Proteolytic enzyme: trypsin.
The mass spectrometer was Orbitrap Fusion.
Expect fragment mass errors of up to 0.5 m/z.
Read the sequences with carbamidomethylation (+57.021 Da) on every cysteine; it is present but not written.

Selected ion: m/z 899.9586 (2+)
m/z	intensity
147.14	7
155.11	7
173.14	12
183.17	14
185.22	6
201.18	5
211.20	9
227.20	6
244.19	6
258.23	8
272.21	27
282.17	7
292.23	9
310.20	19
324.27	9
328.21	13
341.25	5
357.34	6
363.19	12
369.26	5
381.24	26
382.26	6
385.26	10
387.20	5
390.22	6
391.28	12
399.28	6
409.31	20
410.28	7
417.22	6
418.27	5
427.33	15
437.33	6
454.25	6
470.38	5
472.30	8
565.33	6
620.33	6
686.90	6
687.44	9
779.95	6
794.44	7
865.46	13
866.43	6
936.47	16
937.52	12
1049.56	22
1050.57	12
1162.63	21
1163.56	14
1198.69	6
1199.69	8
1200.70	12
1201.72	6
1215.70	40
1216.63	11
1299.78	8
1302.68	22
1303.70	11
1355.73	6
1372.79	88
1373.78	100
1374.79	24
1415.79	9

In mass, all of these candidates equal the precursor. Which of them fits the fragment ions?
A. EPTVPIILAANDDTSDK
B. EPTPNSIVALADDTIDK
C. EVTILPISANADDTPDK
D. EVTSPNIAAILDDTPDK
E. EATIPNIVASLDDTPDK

Option A. b and y ions with a match: 12 for A, 5 for B, 1 for C, 2 for D and 2 for E.

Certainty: 0.99
Fragment annotation:
147.14,y(1)
227.20,b(2)
244.19,y(2)-H2O
310.20,b(3)-H2O
328.21,b(3)
399.28,a(4)
409.31,b(4)-H2O
427.33,b(4)
565.33,y(5)
686.90,y(13)^2
794.44,y(7)
865.46,y(8)
866.43,y(8) M+1
936.47,y(9)
937.52,y(9) M+1
1049.56,y(10)
1050.57,y(10) M+1
1162.63,y(11)
1163.56,y(11) M+1
1355.73,y(13)-NH3
1372.79,y(13)